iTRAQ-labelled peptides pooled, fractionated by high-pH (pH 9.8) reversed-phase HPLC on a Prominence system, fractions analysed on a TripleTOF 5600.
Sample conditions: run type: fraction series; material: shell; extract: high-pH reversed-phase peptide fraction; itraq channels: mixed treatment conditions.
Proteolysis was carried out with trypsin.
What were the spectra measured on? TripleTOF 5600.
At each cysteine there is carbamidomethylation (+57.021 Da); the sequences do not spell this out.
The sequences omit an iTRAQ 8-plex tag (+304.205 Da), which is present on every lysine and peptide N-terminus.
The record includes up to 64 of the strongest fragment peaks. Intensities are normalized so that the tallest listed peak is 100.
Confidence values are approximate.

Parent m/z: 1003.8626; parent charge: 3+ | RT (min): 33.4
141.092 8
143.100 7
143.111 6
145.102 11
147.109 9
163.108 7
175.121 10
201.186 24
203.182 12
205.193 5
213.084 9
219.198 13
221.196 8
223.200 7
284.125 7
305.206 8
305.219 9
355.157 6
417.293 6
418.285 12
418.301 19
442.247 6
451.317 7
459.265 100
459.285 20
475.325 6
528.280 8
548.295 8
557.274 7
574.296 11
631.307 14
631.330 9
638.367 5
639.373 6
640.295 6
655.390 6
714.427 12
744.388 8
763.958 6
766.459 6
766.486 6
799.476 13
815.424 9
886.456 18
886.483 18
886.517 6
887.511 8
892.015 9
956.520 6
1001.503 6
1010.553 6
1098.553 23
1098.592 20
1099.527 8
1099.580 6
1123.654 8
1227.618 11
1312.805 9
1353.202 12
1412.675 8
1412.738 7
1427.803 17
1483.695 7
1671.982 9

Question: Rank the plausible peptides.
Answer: LGYKLEDVAGQEPDAALGN(deam)GGLGR
Est. probability: 0.99

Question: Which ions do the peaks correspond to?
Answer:
175.121 → y1
213.084 → PD internal
284.125 → PDA internal
355.157 → QEP internal
418.301 → b1
442.247 → y5-NH3
459.265 → y5
475.325 → b2
557.274 → y6-NH3
574.296 → y6
631.307 → y7
638.367 → b3
714.427 → b7++
744.388 → y8
763.958 → b8++
766.486 → GYKL internal
799.476 → b9++
815.424 → y9
886.483 → y10
892.015 → b11++
956.520 → b12++
1001.503 → y11
1098.553 → y12
1227.618 → y13
1312.805 → b6
1412.675 → y15
1427.803 → b7
1483.695 → y16

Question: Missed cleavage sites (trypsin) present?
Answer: 1: after K4.

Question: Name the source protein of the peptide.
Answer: Alpha-1,4 glucan phosphorylase (Ahy_A10g047551, A0A445B2U3), residues 194 to 217; number of other genes with the same peptide: 1.

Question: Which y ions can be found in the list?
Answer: y1, y5, y6, y7, y8, y9, y10, y11, y12, y13, y15 and y16.